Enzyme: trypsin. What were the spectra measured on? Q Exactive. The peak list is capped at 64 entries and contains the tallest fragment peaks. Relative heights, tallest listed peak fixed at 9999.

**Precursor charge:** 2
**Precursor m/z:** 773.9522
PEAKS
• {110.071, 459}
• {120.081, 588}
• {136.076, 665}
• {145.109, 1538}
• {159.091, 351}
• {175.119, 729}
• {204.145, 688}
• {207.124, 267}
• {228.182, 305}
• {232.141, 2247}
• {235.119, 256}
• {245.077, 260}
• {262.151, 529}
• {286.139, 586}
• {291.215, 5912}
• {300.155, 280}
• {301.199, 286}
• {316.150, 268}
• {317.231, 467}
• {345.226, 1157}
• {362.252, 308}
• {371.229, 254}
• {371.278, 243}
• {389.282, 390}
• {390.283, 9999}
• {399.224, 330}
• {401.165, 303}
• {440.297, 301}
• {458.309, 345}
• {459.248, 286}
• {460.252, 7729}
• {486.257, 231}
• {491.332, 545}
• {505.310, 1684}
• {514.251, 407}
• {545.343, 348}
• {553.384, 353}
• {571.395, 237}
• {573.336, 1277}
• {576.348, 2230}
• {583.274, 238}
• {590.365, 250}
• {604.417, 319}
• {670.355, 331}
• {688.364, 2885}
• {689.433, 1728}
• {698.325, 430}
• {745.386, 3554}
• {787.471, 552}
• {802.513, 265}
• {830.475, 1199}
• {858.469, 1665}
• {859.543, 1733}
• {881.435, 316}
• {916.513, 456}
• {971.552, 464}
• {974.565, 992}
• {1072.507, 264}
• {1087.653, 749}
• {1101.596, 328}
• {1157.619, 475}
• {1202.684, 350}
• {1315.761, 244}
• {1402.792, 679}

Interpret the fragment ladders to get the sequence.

Precursor at m/z 773.9522 and 2+, hence neutral mass 1545.890 Da.

The y series is read from the C-terminus and starts from water plus a proton (19.018):
y1 291.215: +272.197 = K(+144.10)
y2 390.283: +99.068 = V
y3 505.310: +115.027 = D
y4 576.348: +71.038 = A
y5 689.433: +113.085 = L/I
y6 802.513: +113.080 = L/I
y7 859.543: +57.030 = G
y8 974.565: +115.022 = D
y9 1087.653: +113.088 = L/I
y10 1202.684: +115.031 = D
y11 1315.761: +113.077 = L/I
From the last y ion to the intact peptide (MH+): 231.14 = S with the terminal +144.10

b series, N-terminal end first, starting from the mass of a proton (1.007):
b1 232.141: +231.134 = S with the terminal +144.10
b2 345.226: +113.085 = L/I
b3 460.252: +115.026 = D
b4 573.336: +113.084 = L/I
b5 688.364: +115.028 = D
b6 745.386: +57.022 = G
b7 858.469: +113.083 = L/I
b8 971.552: +113.083 = L/I
b 1157.619: +186.067 = a gap (could be W, or A + D, or E + G, in either order)
From the final b ion to the whole peptide (MH+ minus water): 371.27 = a gap (could be K(+144.10) + V, in either order)

The matched sequence, (+144.10)-SLDLDGIIADVK(+144.10), has a theoretical mass of 1545.886 Da. Note that the steps do not separate L from I.

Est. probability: 99%
Fragment annotation: cleaved tag = 145.109 | a(1) = 204.145 | b(1) = 232.141 | int. LDG = 286.139 | y(1) = 291.215 | int. IAD = 300.155 | a(2) = 317.231 | b(2) = 345.226 | y(2) = 390.283 | int. LDGI = 399.224 | int. DLDG = 401.165 | b(3) = 460.252 | y(3) = 505.310 | a(4) = 545.343 | b(4) = 573.336 | y(4) = 576.348 | b(5)-H2O = 670.355 | b(5) = 688.364 | y(5) = 689.433 | b(6) = 745.386 | y(6) = 802.513 | a(7) = 830.475 | b(7) = 858.469 | y(7) = 859.543 | b(8) = 971.552 | y(8) = 974.565 | y(9) = 1087.653 | b(10) = 1157.619 | y(10) = 1202.684 | y(11) = 1315.761